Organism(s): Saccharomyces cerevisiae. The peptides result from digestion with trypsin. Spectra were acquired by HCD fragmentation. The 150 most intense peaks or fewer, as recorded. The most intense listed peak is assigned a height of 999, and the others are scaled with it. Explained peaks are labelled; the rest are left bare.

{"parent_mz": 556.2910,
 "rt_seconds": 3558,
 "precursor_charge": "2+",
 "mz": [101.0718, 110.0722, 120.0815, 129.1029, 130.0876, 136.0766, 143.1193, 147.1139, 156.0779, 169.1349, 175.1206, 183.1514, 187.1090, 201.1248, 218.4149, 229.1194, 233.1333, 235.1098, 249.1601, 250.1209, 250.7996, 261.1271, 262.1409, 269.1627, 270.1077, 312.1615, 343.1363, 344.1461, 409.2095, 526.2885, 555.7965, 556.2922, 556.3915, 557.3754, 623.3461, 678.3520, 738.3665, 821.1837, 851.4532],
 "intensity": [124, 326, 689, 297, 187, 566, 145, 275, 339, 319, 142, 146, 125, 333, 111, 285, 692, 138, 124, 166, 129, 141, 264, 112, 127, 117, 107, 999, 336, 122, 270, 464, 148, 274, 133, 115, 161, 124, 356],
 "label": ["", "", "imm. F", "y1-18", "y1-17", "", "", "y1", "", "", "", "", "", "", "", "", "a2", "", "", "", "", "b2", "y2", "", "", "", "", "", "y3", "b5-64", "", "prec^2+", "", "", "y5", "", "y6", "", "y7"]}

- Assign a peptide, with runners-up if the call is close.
  M[Oxidation]ILDTIFDK
Confidence: 99%

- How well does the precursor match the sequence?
  Theory gives m/z 556.2888; the error is then +3.9 ppm.